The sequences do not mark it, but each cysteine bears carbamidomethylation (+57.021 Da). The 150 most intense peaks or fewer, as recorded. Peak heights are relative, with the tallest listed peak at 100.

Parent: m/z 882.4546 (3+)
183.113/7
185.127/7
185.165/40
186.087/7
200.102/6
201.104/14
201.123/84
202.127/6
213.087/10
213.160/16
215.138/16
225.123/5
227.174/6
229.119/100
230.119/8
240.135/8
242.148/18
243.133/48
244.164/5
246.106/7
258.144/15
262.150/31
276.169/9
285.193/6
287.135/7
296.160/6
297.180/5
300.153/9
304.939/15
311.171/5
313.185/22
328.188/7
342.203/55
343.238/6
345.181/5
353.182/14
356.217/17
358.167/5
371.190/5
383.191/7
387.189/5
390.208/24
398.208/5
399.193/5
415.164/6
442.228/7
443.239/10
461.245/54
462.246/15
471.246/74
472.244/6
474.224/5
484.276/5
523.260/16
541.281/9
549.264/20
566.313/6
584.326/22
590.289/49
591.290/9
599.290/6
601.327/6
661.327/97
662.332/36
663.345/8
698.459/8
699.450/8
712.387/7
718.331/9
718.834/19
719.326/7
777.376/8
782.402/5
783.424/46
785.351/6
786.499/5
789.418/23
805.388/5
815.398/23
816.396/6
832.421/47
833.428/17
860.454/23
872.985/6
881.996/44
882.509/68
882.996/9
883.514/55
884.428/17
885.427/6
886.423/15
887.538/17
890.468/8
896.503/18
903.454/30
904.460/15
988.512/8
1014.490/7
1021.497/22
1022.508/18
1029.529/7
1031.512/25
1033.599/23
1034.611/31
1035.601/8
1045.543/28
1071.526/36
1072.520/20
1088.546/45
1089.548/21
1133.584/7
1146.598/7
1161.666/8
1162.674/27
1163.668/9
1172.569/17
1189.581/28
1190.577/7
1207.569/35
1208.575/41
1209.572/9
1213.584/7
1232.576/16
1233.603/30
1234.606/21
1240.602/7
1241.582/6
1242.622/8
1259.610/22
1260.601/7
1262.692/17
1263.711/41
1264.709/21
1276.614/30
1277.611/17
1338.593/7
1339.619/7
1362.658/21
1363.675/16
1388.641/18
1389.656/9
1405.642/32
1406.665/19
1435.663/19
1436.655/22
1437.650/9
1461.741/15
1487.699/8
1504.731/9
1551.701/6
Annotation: 262.150 y2, 390.208 y3, 461.245 y4, 590.289 y5, 661.327 y6, 832.421 y7, 903.454 y8, 1031.512 y9, 1088.546 y10, 1189.581 y11, 1276.614 y12, 1405.642 y13, 1504.731 y14, 229.119 b2, 342.203 b3, 471.246 b4, 584.326 b5, 712.387 b6, 783.424 b7, 896.503 b8, 443.239 y4-H2O, 287.135 y5-NH3²⁺, 815.398 y7-NH3, 886.423 y8-NH3, 1014.490 y9-NH3, 1071.526 y10-NH3, 1172.569 y11-NH3, 1259.610 y12-NH3, 1388.641 y13-NH3, 1487.699 y14-NH3, 566.313 b5-H2O, 201.123 a2, 185.127 int. AL, 186.087 int. GQ, 200.102 int. QA, 215.138 int. LE-CO, 225.123 int. LE-H2O, 227.174 int. LL, 240.135 int. SAV-H2O, 242.148 int. LQ, 243.133 int. LE, 246.106 int. SSA, 258.144 int. SAV, 300.153 int. AVE, 313.185 int. LQA, 353.182 int. ELQ-H2O, 356.217 int. LLE, 371.190 int. ELQ, 387.189 int. SAVE, 442.228 int. ELQA, 484.276 int. LELQ, 202.127 a2 M+1, 230.119 b2 M+1, 462.246 y4 M+1, 591.290 y5 M+1, 662.332 y6 M+1, 816.396 y7-NH3 M+1, 833.428 y7 M+1, 904.460 y8 M+1, 1089.548 y10 M+1, 1190.577 y11 M+1, 1277.611 y12 M+1, 1389.656 y13-NH3 M+1
Match: DLLELQALSSAVESTGQAK(+43.01)AEAQSR (highly likely, 90%)
Modifications: carbamylation on K19
Molecular formula: C109H185N33O43
Monoisotopic mass: 2644.3304 Da
Precursor error: +4.4 ppm
Cleavages seen: 20 of 24
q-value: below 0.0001
Protein: Major vault protein (DPMN_006608, A0A9D4MVN2)
Residues: 695-719
Species: Dreissena polymorpha

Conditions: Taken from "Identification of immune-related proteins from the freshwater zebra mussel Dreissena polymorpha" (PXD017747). Sample species: Dreissena polymorpha. Proteins were proteolysed with trypsin. Spectra were acquired on Q Exactive HF.